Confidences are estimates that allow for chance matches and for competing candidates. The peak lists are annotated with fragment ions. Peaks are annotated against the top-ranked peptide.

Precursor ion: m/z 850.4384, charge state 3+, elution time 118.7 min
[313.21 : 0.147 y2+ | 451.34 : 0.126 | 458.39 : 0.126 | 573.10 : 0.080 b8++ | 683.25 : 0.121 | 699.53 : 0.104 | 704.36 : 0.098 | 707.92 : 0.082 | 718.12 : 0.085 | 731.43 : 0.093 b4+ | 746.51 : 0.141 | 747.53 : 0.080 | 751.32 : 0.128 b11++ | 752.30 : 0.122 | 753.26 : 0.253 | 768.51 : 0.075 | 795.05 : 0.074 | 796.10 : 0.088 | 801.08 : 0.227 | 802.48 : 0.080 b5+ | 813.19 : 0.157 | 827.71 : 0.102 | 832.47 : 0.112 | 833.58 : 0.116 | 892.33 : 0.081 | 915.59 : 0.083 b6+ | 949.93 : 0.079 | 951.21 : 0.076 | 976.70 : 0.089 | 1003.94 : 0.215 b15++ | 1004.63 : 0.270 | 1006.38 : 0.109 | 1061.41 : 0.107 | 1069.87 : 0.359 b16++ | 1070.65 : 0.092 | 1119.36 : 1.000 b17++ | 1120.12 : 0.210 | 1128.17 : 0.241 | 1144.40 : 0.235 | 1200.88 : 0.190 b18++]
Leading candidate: [TMTpro]-VDIVAINDPFIDLNYMVYM
P(correct): 90%
Mods: a TMTpro tag on the N-terminus; Calculated monoisotopic mass: 2548.2918 Da; Bond coverage: 9 of 18; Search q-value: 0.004; Protein: Glyceraldehyde-3-phosphate dehydrogenase (GAPDH, P04406); Species: Homo sapiens; Neutral mass: 2548.293 Da; Peptide ends: one end was not made by the enzyme

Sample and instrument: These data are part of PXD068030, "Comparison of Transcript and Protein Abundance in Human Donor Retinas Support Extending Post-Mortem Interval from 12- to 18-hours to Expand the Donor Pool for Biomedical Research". The specimen is from Homo sapiens. Conditions of this sample: material: retina (macular punch inferior to fovea); mixed in multiplex: post-mortem interval 12 h and 18 h, 7 donors; fraction: high pH fraction 29% acetonitrile. The proteins underwent trypsin digestion. Acquired on Orbitrap Eclipse with CID. The fragment scans are low resolution (about ±0.5 m/z).